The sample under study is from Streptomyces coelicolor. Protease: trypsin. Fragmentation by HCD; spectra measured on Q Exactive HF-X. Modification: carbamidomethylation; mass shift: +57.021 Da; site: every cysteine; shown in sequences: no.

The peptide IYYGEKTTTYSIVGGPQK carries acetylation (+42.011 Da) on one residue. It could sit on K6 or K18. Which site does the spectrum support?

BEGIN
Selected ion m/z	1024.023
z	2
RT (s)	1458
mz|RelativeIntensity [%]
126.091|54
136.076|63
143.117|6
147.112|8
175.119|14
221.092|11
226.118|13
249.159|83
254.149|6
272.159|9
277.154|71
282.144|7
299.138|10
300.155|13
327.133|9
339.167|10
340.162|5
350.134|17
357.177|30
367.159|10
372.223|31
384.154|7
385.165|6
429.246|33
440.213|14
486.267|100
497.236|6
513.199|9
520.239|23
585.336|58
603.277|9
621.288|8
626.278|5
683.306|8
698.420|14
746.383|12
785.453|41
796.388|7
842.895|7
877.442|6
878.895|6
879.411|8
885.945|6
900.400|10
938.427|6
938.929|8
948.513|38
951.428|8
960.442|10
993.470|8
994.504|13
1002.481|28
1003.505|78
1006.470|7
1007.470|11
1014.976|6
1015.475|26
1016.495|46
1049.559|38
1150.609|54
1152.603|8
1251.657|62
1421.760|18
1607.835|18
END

Ion(s) y5 at 486.267, y6 at 585.336 and y12 at 1251.657: match for K6, no match for K18. Answer: K6 (IYYGEK(+42.01)TTTYSIVGGPQK).

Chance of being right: 99%
Annotated peaks:
y1 147.112
y3 372.223
y4 429.246
y5 486.267
y6 585.336
y7 698.420
y8 785.453
y9 948.513
y10 1049.559
y11 1150.609
y12 1251.657
y13 1421.760
y15 1607.835
y16^2+ 885.945
b2 277.154
b3 440.213
b4 497.236
b5 626.278
b6 796.388
y16-NH3^2+ 877.442
b7-H2O 879.411
a2 249.159
YG internal 221.092
PQ internal 226.118
K(+42.01)T-H2O internal 254.149
K(+42.01)T internal 272.159
EK(+42.01)-H2O internal 282.144
YY-CO internal 299.138
EK(+42.01) internal 300.155
YY internal 327.133
GEK(+42.01)-H2O internal 339.167
GGPQ internal 340.162
YGE internal 350.134
GEK(+42.01) internal 357.177
YYG internal 384.154
YYGE internal 513.199
YGEK(+42.01) internal 520.239
imm(K(ac)-NH3) 126.091
imm(Y) 136.076
imm(K(ac)) 143.117